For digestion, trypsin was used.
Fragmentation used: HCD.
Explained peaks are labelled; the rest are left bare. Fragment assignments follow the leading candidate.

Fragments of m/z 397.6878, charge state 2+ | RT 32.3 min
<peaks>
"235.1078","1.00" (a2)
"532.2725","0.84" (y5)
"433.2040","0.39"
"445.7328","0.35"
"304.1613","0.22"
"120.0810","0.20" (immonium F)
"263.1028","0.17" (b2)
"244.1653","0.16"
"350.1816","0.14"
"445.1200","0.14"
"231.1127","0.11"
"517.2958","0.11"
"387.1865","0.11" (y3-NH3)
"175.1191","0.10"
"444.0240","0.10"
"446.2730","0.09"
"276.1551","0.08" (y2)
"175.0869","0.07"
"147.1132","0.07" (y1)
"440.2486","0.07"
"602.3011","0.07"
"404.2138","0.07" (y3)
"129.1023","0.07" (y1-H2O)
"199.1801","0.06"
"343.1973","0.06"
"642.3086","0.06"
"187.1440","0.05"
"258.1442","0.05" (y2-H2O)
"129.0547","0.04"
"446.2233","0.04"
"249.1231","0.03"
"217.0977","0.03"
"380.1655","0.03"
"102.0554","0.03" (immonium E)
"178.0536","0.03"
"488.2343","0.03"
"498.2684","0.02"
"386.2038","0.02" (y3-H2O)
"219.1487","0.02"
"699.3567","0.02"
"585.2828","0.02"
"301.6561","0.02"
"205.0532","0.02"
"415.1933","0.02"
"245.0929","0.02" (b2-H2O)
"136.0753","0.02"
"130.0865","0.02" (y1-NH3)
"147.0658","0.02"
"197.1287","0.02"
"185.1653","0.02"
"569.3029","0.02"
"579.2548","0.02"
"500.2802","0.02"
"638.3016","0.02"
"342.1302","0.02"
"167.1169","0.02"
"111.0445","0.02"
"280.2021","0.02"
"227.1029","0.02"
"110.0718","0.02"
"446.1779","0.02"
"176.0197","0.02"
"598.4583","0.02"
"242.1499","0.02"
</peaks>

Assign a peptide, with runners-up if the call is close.
FDGAQEK
Certainty: fairly confident
Could also be: none in contention